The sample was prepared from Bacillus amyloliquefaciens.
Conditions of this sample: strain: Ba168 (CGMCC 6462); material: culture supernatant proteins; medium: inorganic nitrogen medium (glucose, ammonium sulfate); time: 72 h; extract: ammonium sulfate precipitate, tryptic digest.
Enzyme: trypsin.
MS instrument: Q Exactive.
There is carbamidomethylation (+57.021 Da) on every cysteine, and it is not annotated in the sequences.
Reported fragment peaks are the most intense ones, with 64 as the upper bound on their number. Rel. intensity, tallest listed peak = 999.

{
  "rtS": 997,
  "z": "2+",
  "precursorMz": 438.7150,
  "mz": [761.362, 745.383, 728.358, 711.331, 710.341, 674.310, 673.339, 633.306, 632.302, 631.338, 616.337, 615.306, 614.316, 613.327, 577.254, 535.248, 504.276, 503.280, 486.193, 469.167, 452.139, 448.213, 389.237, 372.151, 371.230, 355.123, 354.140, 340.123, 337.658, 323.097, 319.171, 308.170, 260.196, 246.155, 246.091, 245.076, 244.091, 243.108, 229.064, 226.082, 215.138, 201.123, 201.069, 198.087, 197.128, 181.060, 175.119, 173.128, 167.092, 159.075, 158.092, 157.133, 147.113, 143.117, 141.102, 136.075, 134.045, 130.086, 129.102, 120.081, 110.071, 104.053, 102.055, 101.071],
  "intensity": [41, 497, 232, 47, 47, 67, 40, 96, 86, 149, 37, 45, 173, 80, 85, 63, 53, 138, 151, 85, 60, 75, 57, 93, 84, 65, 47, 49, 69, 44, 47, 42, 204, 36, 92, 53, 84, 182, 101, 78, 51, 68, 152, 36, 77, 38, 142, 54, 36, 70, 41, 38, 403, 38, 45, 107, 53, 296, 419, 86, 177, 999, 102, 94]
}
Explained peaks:
- 101.071: immonium Q
- 102.055: immonium E
- 104.053: immonium M
- 129.102: y1-H2O
- 130.086: y1-NH3
- 147.113: y1
- 226.082: internal NE-H2O
- 229.064: b2-NH3
- 243.108: internal NQ
- 244.091: internal NE
- 246.091: b2
- 260.196: y2
- 354.140: internal QNE-H2O
- 371.230: y3-H2O
- 372.151: internal QNE
- 389.237: y3
- 486.193: internal NQNE
- 503.280: y4
- 613.327: y5-H2O
- 614.316: y5-NH3
- 631.338: y5
- 728.358: y6-NH3
- 745.383: y6
Sequences that fit: {"MNQNEIK": "very high, 99%"}
PTMs: none | Matched intensity: 64% | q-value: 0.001 | Neutral mass: 875.415 Da